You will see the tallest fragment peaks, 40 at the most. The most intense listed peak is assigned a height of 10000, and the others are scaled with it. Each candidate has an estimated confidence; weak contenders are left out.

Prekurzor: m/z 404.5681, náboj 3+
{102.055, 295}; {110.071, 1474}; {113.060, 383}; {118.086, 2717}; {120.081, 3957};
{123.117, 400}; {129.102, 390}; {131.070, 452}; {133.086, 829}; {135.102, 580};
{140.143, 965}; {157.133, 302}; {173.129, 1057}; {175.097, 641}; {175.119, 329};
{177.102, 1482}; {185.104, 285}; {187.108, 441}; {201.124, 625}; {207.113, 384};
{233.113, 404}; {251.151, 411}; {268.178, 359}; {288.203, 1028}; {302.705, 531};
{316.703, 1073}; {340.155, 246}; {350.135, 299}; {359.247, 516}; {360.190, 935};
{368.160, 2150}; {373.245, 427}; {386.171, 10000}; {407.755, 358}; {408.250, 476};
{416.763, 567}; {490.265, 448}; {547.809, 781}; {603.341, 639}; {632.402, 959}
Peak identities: 110.071 immonium H, 118.086 y1, 120.081 immonium F, 233.113 y2, 268.178 b2-NH3, 316.703 b5++, 350.135 internal SFD, 373.245 b6++, 407.755 b7-H2O++, 408.250 b7-NH3++, 416.763 b7++, 547.809 b9++, 632.402 b5
Interpretation: KRPIHLSFDV
Confidence: firm, 99%
Close rivals: n/a
Mods: none
Chemical formula: C56H90N16O14
Precursor mass error: +0.2 ppm
Intensity explained: 34%
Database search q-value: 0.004
Source protein: Arginase-1 (ARG1, P05089)
Location: 224-233
Organism: Homo sapiens
Observed mass: 1210.682 Da
Peptide ends: one end was not made by the enzyme
Residues the ladder does not order: K1-H5

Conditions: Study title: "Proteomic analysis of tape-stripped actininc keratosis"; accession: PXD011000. Taxonomy: Homo sapiens. Experimental condition: material: skin stratum corneum (tape strip); clinical group: normal skin. Protease for the digest: trypsin. Fragmentation was carried out by HCD, with Q Exactive as the instrument.